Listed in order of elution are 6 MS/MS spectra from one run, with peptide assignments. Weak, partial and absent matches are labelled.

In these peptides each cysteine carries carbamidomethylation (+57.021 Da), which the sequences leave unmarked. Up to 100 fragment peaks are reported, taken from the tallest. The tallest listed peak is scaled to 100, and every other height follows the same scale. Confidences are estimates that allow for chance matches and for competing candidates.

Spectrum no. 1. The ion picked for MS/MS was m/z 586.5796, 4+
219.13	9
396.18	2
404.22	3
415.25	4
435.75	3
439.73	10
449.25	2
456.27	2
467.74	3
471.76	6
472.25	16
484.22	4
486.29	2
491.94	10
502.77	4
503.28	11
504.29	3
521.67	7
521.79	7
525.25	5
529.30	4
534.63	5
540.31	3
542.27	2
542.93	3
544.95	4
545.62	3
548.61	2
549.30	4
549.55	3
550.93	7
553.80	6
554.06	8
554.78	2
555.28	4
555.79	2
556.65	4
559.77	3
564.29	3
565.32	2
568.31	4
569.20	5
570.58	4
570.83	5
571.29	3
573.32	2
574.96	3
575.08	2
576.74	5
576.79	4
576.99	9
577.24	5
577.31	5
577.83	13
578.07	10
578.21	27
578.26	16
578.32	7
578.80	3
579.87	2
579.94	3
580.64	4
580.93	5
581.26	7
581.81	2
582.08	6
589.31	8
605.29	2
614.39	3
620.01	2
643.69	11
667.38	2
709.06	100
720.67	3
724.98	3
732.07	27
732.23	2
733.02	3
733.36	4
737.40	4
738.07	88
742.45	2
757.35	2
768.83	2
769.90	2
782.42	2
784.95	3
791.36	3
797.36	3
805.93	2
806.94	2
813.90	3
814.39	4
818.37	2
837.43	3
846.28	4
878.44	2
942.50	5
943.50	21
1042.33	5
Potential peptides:
1. VQQPRQRPQQVQQQKAPVSL | 80%
Fragment ions: 219.13 y2 | 415.25 y4 | 435.75 y8²⁺ | 449.25 b11³⁺ | 486.29 y5 | 491.94 b12³⁺ | 534.63 b13³⁺ | 540.31 y10-H2O²⁺ | 577.31 b14³⁺ | 582.08 precursor-H2O⁴⁺ | 614.39 y6 | 620.01 b15³⁺ | 643.69 b16³⁺ | 709.06 b18³⁺ | 737.40 b6 | 738.07 b19³⁺ | 742.45 y7

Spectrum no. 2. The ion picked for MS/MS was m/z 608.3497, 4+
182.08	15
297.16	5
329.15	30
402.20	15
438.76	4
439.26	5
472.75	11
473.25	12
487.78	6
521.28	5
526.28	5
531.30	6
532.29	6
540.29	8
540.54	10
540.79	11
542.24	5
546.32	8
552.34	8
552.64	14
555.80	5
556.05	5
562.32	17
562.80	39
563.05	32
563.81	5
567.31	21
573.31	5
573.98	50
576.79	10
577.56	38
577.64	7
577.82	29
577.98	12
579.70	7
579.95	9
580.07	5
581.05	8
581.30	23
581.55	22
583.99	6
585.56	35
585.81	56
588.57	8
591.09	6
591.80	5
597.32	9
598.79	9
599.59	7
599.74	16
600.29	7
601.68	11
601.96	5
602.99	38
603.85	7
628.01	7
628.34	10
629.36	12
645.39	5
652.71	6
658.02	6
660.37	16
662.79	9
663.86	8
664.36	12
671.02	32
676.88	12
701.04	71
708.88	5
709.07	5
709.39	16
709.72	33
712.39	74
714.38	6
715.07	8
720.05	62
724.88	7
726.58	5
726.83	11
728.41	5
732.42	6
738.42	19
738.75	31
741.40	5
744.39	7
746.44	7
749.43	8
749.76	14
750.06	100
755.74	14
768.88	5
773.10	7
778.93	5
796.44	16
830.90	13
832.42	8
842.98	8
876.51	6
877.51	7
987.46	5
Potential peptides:
1. IAIKKVSELDDDKTKTVASVAKA | 90%
Monoisotopic mass: 2429.3741 Da
Bond coverage: 12 of 22
From protein: Uncharacterized protein (CHLRE_06g272850v5, A8HVP7)
Cleavage: one end was not made by the enzyme
Fragment ions: 521.28 y15³⁺ | 546.32 y6 | 552.34 y11²⁺ | 562.32 b15³⁺ | 603.85 precursor-H2O⁴⁺ | 645.39 y7 | 652.71 b18³⁺ | 664.36 b12²⁺ | 724.88 y14²⁺ | 728.41 b13²⁺ | 738.42 b21³⁺ | 738.75 b21³⁺ M+1 | 746.44 y8 | 749.43 y21³⁺ | 749.76 y21³⁺ M+1 | 773.10 y22³⁺ | 778.93 b14²⁺ | 842.98 b15²⁺

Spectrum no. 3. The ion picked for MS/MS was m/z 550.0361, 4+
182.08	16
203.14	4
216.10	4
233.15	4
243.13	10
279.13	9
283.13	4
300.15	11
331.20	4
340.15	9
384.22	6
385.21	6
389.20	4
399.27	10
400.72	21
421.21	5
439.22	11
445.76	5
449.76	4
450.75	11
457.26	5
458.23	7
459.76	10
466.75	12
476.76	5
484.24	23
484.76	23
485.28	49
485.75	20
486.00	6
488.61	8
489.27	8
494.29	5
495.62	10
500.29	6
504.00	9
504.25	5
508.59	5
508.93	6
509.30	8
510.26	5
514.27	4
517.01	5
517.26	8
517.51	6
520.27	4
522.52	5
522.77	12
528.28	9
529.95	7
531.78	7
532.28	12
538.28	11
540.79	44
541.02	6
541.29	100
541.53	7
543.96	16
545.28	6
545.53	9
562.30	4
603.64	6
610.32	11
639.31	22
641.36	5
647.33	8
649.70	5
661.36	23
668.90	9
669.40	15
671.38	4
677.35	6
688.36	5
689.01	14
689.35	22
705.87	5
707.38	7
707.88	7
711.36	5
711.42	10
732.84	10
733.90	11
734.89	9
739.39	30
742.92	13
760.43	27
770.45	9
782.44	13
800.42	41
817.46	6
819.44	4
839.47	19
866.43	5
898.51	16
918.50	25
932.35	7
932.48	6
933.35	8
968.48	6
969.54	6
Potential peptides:
1. EAQRNELNSHVRMLKEEL as its M+1 isotope | 55%
Fragment ions: 243.13 y2-H2O | 300.15 b5²⁺ | 421.21 b7²⁺ | 450.75 y7-H2O²⁺ | 459.76 y7²⁺ | 500.29 y8-H2O²⁺ | 509.30 y8²⁺ | 545.28 precursor-H2O⁴⁺ | 545.53 precursor-NH3⁴⁺ | 689.01 b17³⁺ | 689.35 b17³⁺ M+1 | 734.89 y12²⁺ | 918.50 y7 | 968.48 b16²⁺

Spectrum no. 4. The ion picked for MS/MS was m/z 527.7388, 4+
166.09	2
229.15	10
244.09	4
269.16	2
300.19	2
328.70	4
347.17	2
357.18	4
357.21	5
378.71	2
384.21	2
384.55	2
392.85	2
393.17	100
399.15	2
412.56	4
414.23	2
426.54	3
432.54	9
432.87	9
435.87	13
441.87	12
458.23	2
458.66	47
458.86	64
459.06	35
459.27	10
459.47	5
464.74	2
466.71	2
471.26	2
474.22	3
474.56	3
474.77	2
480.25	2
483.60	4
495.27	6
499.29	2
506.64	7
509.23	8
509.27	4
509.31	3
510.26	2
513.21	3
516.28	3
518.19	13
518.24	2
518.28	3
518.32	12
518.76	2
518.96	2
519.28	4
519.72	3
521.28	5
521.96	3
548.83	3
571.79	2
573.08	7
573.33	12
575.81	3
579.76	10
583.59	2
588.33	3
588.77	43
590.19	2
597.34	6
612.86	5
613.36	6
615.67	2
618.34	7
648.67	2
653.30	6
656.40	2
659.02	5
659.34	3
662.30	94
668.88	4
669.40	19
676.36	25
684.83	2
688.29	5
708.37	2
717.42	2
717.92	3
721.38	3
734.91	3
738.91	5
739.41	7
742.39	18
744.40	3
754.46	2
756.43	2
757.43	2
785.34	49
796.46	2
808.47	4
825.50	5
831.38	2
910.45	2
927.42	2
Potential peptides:
1. DAGM(ox)KRADVDTFPCCVHL | 90%
Monoisotopic mass: 2106.9285 Da
Bond coverage: 5 of 17
From protein: Uncharacterized protein (CHLRE_09g388200v5, A8IZK3)
Fragment ions: 244.09 b3 | 269.16 y2 | 392.85 b11³⁺ | 393.17 y6²⁺ | 441.87 b12³⁺ | 466.71 y7²⁺ | 474.22 b13³⁺ | 474.56 b13³⁺ M+1 | 579.76 b11-H2O²⁺ | 588.77 b11²⁺ | 653.30 b12-H2O²⁺ | 662.30 b12²⁺ | 688.29 y5 | 785.34 y6

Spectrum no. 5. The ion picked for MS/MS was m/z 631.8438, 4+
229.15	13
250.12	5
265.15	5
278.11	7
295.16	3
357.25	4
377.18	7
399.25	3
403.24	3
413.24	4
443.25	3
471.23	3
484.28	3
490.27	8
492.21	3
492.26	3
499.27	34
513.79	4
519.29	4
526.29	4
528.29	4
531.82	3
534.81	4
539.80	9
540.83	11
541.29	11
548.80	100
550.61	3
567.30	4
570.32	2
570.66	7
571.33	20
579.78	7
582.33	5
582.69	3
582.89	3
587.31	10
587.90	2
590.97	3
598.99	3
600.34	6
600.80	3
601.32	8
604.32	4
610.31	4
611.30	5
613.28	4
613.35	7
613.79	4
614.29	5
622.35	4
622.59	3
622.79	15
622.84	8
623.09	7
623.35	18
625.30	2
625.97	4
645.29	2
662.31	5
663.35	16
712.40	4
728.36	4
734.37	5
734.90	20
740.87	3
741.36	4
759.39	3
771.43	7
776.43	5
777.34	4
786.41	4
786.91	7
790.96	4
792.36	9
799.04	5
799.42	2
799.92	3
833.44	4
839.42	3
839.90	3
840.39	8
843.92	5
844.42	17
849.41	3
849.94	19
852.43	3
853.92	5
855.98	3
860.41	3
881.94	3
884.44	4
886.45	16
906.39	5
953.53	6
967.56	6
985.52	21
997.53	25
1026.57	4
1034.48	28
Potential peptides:
1. QNKIDLITEPNAISQHDAIKKF as its M+1 isotope | 70%
Fragment ions: 413.24 b7²⁺ | 484.28 b4 | 490.27 y13³⁺ | 519.29 b9-H2O²⁺ | 528.29 b9²⁺ | 712.40 b6 | 734.90 y13²⁺ | 799.42 y14²⁺ | 799.92 y14²⁺ M+1 | 833.44 b15²⁺ | 849.94 y15²⁺

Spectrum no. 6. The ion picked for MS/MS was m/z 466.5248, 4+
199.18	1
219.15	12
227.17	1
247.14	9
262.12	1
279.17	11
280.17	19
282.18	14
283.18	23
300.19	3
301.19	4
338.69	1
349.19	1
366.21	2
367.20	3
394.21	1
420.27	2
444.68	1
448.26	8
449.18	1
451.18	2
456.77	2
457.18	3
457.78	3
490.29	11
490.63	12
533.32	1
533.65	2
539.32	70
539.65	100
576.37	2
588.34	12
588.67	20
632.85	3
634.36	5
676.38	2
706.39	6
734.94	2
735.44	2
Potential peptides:
1. VFFPEEQKVGVKTIKL as its M+1 isotope | 60%
Fragment ions: 219.15 a2 | 247.14 b2 | 394.21 b3 | 490.29 y13³⁺ | 490.63 y13³⁺ M+1 | 539.32 y14³⁺ | 539.65 y14³⁺ M+1 | 588.34 y15³⁺ | 588.67 y15³⁺ M+1 | 734.94 y13²⁺ | 735.44 y13²⁺ M+1

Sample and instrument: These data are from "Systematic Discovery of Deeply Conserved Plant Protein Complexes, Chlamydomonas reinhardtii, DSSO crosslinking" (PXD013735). Organism of origin: Chlamydomonas reinhardtii. Co-fractionation and crosslinking mass spectrometry to discover conserved protein complexes in Chlamydomonas reinhardtii. A native cell extract was separated by size exclusion chromatography. Each fraction was crosslinked with DSSO and digested with trypsin or chymotrypsin, and each digest was run twice. Native lysate fractionated on BioSep SEC-s-4000; fractions crosslinked with 0.5 mM DSSO for 1 h, ultrafiltered, reduced/alkylated, digested with trypsin or chymotrypsin, C18 desalted; Orbitrap Fusion Lumos, 135 min data-dependent MS2 (CID) and MS3 (HCD) crosslink method. Experimental condition: run type: fraction series; strain: UTEX 90; material: whole-cell native extract; treatment: DSSO crosslinking (0.5 mM, 1 hour); extract: size exclusion chromatography fraction of native extract; fraction: SEC fraction 10. The protease used was chymotrypsin. MS/MS on Orbitrap Fusion Lumos, fragmentation by CID.